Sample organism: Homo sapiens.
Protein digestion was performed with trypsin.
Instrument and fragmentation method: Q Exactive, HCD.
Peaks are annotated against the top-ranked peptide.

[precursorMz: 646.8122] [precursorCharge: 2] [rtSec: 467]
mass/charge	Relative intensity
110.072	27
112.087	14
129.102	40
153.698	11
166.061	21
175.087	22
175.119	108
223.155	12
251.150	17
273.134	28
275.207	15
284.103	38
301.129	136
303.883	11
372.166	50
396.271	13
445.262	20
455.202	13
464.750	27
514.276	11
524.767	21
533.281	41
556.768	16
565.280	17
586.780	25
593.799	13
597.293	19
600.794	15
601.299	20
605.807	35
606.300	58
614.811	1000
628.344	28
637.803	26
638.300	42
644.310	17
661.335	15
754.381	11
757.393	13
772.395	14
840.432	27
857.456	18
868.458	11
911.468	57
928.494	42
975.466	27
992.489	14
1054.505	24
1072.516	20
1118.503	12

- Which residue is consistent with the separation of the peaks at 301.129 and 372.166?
  The residue mass of alanine (A) is 71.037, which matches the gap of 71.037.

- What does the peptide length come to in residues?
  It contains 10 residues.

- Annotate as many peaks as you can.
  614.811 is precursor-CH4SO++; 301.129 is b2; 175.119 is y1; 372.166 is b3; 638.300 is precursor-NH3++; 928.494 is y8-CH4SO; 533.281 is y9-CH4SO++; 273.134 is a2; 110.072 is imm H; 975.466 is y8-NH3; 637.803 is precursor-H2O++; 1054.505 is b9-CH4SO; 445.262 is y3; 857.456 is y7-CH4SO; 644.310 is y5-NH3; 565.280 is y9++; 556.768 is y9-NH3++; 661.335 is y5; 112.087 is imm R-NH3; 992.489 is y8; 455.202 is b4-CH4SO; 757.393 is y6-NH3; 1118.503 is b9

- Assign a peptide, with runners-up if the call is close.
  {"YHAM[Oxidation]ISENRR": 0.99}

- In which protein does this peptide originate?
  Coiled-coil domain-containing protein 127 (CCDC127, Q96BQ5), residues 74 to 83.